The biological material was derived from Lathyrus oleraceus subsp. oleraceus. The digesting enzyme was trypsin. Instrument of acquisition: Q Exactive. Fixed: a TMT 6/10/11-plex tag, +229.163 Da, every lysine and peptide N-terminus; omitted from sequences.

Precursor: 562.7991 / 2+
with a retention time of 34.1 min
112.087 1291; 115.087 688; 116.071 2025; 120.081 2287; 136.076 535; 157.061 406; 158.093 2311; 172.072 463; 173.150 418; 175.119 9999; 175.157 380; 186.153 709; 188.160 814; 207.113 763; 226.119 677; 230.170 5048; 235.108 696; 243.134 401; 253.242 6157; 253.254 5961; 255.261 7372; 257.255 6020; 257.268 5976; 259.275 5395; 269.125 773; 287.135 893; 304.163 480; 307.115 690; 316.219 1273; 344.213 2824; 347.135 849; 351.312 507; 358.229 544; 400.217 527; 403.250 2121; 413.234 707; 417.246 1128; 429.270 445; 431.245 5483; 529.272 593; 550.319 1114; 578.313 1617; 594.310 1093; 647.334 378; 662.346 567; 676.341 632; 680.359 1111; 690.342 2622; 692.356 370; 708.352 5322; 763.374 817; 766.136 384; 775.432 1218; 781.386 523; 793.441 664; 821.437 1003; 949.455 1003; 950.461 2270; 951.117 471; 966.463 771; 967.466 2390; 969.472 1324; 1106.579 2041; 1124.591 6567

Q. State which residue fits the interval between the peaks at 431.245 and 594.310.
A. Peak-to-peak difference 163.065; matches tyrosine (Y), residue mass 163.063.

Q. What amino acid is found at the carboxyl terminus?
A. R, arginine.

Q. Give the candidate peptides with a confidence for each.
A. NSYNLER
Reliability: 99%

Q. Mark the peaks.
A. 175.119 = y1, 1124.591 = parent, 431.245 = b2, 708.352 = b4, 230.170 = whole tag, 344.213 = b1, 690.342 = b4-H2O, 158.093 = y1-NH3, 403.250 = a2, 112.087 = imm. R-NH3, 316.219 = a1, 417.246 = y3, 680.359 = a4, 594.310 = b3, 821.437 = b5, 287.135 = y2-NH3, 763.374 = y6-H2O, 413.234 = b2-H2O, 793.441 = a5, 676.341 = y5-H2O, 136.076 = imm. Y, 400.217 = y3-NH3, 781.386 = y6, 304.163 = y2

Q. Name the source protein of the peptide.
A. Convicilin (CVCA, P13915, Pisum sativum), residues 234 to 240 (shared; other genes: 4).

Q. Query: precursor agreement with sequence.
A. Compared with the calculated m/z (562.7985), the error amounts to +1.0 ppm.